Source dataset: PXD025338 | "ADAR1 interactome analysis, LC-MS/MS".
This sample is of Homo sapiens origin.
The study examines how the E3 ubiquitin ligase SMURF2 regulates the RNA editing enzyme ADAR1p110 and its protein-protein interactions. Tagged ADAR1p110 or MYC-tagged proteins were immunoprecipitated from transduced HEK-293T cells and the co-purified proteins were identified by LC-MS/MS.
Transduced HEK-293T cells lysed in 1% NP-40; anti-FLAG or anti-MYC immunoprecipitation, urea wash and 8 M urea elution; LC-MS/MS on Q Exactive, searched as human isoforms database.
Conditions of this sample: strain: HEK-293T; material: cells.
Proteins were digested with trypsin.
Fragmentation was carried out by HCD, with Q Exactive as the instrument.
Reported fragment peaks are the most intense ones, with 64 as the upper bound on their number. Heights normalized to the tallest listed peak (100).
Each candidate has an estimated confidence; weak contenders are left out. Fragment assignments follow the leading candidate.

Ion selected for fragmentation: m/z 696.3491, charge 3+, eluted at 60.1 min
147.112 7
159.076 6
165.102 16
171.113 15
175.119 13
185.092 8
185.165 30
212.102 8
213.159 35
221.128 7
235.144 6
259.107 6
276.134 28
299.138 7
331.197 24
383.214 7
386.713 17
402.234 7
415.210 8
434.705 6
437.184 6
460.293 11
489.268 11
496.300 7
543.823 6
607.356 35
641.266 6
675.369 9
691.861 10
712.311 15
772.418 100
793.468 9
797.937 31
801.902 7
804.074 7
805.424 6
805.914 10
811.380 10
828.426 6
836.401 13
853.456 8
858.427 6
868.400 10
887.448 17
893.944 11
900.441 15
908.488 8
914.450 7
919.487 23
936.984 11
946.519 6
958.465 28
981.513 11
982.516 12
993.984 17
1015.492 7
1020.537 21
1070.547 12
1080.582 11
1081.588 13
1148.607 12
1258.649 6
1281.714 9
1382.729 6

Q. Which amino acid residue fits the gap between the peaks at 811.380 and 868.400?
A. The difference is 57.020, which corresponds to glycine (G), residue mass 57.021.

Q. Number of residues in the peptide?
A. The peptide is 20 residues long.

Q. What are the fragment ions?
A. y1 at 147.112, y3 at 331.197, y4 at 402.234, y5 at 489.268, y7 at 675.369, y8 at 772.418, y8++ at 386.713, y9 at 919.487, y10 at 1020.537, b2 at 276.134, b6 at 712.311, b7 at 811.380, b8 at 868.400, y13-H2O at 1258.649, b2-NH3 at 259.107, internal-YCVA at 437.184

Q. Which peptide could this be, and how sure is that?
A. FQYCVAVGAQTFPSVSAPSK (secure)

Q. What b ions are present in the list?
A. b2, b6, b7 and b8.